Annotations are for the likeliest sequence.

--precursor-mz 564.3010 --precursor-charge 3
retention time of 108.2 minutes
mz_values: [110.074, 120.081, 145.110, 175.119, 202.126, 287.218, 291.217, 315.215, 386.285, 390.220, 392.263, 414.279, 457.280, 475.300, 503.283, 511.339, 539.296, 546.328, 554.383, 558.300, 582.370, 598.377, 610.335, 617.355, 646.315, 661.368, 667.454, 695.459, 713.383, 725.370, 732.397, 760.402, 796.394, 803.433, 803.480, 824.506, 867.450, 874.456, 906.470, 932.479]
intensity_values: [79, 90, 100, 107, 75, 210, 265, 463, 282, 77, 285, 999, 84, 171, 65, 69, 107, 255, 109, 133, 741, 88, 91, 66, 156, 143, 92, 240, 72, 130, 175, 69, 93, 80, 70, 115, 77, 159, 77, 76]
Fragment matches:
291.22 y1+ +K(+144.10)
392.26 y2+ +T
539.30 y3+ +M(+15.99)
610.34 y4+ +A
725.37 y5+ +D
796.39 y6+ +A
867.45 y7+ +A
315.22 b2+ +(+144.10)-GL
414.28 b3+ +V
511.34 b4+ +P
582.37 b5+ +A
695.46 b6+ +I
824.51 b7+ +E
475.30 y3-CH4SO+
661.37 y5-CH4SO+
732.40 y6-CH4SO+
803.43 y7-CH4SO+
932.48 y8-CH4SO+
287.22 a2+
386.29 a3+
558.30 precursor-H2O+++
145.11 tag ion
What it could be:
1) (+144.10)-GLVPAIEAADAM(+15.99)TK(+144.10), probable
Mods: an iTRAQ 4-plex tag on the N-terminus, oxidation on M12 and an iTRAQ 4-plex tag on K14
Formula: C68[13C]6H127N17[15N]2O23S
Neutral mass: 1689.881 Da

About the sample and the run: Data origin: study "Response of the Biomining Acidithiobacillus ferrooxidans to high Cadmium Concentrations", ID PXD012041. Source organism: Acidithiobacillus ferrooxidans ATCC 53993. Digest: trypsin. Mass spectrometer: TripleTOF 5600.